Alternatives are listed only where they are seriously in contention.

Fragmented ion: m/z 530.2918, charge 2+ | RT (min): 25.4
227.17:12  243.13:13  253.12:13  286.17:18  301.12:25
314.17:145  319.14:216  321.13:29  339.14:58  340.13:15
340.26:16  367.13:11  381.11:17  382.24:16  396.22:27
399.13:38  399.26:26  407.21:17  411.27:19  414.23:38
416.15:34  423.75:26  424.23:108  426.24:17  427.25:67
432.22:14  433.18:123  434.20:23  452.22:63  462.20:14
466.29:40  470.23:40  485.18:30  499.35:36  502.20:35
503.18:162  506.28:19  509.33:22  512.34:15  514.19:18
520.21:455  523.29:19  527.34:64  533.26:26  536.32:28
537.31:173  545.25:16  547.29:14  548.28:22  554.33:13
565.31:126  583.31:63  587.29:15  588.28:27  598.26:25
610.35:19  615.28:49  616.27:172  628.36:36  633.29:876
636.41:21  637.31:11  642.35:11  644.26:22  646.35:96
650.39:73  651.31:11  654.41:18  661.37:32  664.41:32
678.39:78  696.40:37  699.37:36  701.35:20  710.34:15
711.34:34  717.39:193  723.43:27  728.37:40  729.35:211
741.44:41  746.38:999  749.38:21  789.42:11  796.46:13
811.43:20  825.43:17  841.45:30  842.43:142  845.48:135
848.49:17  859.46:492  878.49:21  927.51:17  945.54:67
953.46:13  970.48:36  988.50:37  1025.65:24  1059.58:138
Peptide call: DVKALTLHY
Certainty: 90%
Also possible: n/a
Modified residues: none | Elemental formula: C49H78N12O14 | Theoretical neutral mass: 1058.5760 Da | Error: -6.6 ppm | Cleavages seen: 7 of 8 | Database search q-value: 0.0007 | Source protein: Store-operated calcium entry-associated regulatory factor (SARAF, Q96BY9) | Location: 41-49 | Observed mass: 1058.569 Da | Residues the ladder does not order: D1-V2
Ions assigned:
319.14 → y2
432.22 → y3
533.26 → y4
646.35 → y5
717.39 → y6
845.48 → y7
414.23 → b4
628.36 → b6
741.44 → b7
878.49 → b8
301.12 → y2-18
699.37 → y6-18
927.51 → y8-17
396.22 → b4-18
610.35 → b6-18
723.43 → b7-18
1059.58 → parent

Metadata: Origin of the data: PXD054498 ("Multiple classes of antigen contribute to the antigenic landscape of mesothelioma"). Taxon: Homo sapiens. Pleural effusion cells lysed; HLA class I complexes immunoprecipitated with W6/32 on Protein A resin, eluted with 10% acetic acid, filtered through a 5 kDa cutoff; Evosep One Whisper 20 SPD, timsTOF Pro 2 DDA with iRT peptides. Recorded for this sample: material: pleural effusion cells; clinical group: epithelioid malignant pleural mesothelioma; extract: HLA class I peptides (W6/32 immunoprecipitation). Which protease was used? None; the peptides were measured undigested. Recorded on Bruker Daltonics timsTOF series.